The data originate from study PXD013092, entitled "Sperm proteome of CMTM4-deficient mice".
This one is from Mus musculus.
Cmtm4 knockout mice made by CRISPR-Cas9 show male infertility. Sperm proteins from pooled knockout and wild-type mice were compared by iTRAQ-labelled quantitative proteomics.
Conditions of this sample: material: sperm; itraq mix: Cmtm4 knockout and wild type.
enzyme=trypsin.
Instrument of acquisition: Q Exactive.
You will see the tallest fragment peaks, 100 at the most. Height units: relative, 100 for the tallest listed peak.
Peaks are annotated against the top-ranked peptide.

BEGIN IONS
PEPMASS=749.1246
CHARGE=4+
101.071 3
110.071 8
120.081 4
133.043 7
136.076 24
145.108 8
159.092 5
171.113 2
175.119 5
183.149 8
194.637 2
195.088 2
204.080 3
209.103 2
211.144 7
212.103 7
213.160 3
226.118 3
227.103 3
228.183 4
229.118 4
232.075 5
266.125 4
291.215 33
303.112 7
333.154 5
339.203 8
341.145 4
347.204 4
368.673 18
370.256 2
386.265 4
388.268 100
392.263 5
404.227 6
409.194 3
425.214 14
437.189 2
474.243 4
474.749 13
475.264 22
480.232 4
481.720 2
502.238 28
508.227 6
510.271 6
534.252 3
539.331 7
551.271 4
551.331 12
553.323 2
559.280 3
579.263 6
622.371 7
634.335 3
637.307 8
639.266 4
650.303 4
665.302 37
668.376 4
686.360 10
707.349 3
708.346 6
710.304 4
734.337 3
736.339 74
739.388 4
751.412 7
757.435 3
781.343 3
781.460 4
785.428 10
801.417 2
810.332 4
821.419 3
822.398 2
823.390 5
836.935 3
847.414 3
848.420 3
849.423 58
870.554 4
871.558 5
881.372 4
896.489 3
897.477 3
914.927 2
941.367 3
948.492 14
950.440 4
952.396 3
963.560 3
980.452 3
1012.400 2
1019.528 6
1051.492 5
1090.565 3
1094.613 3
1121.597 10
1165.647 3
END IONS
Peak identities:
101.071: Imm-Q
110.071: Imm-H
133.043: Imm-C(cam)
136.076: Imm-Y
145.108: tag ion
171.113: internal VA
194.637: y2++
195.088: internal GH
204.080: internal AC[Carbamidomethyl]-CO
209.103: internal HA
213.160: internal LV
229.118: internal VE
232.075: internal AC[Carbamidomethyl]
266.125: internal GHA
291.215: y1
303.112: internal AAC[Carbamidomethyl]
370.256: y2-H2O
388.268: y2
474.243: a4
502.238: b4
551.331: y3
622.371: y4
637.307: a5
665.302: b5
708.346: a6
736.339: b6
751.412: y5
801.417: y14++
836.935: y15++
849.423: b7
914.927: b18++
948.492: b8
950.440: b19++
963.560: y7
1019.528: b9
1090.565: b10
1094.613: y8
1165.647: y9
Proposed peptide: [iTRAQ4plex]-DGGQYALVAAC[Carbamidomethyl]AAGGQGHAMIVEAYPK[iTRAQ4plex], firm
Calculated mass: 2992.4779 Da
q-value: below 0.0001
Organism: Mus musculus
Precursor neutral mass: 2992.469 Da